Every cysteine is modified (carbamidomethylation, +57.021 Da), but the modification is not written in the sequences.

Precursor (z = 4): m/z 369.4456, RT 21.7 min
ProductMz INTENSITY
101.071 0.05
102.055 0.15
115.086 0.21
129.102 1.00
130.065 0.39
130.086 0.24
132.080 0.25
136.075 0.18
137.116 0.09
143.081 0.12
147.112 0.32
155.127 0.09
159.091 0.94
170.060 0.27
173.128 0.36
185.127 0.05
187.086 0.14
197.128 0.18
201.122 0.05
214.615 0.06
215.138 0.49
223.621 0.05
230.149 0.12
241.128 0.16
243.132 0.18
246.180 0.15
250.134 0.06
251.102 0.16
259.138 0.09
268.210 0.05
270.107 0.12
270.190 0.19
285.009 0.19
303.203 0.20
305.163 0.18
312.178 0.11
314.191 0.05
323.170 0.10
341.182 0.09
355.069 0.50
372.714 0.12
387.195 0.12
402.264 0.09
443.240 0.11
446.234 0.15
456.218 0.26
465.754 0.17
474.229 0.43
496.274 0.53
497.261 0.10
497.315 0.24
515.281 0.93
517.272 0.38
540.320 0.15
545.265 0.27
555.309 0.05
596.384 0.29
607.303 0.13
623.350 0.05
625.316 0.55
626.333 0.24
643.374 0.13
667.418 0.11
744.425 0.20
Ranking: {"TRESAWTKPDGVK": "very high"}
Elemental formula: C64H103N19O21; Precursor mass error: -2.9 ppm; Backbone bonds with an ion: 9 of 12; From protein: Transcription elongation regulator 1 (TCERG1, O14776); Protein positions: 154-166; Species: Homo sapiens; Measured neutral mass: 1473.753 Da; Residues whose order the peaks leave open: T1-E3, P9-D10
Peak identities: y1 = 147.112, y2 = 246.180, y3 = 303.203, y5 = 515.281, y6 = 643.374, y7 = 744.425, y7(2+) = 372.714, y8(2+) = 465.754, b3 = 387.195, b4 = 474.229, b5 = 545.265, y1-H2O = 129.102, y1-NH3 = 130.086, b2-NH3 = 241.128, b4-H2O = 456.218, a4 = 446.234, a5 = 517.272, int(PDG) = 270.107, int(KPD) = 341.182, immonium E = 102.055, immonium W = 159.091

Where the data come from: The sample material stems from Homo sapiens. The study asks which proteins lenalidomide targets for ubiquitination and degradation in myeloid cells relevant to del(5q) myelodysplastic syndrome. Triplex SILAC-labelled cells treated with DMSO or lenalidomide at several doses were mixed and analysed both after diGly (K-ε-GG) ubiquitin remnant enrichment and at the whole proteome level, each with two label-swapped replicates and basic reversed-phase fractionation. Conditions of this sample: extract: whole proteome; method: triplex SILAC (light/medium/heavy), basic reversed-phase fractionation, Q Exactive; silac mix: light lenalidomide 1 uM, medium lenalidomide 10 uM, heavy DMSO; fraction: 15. Enzyme: trypsin. The experiment used HCD for fragmentation.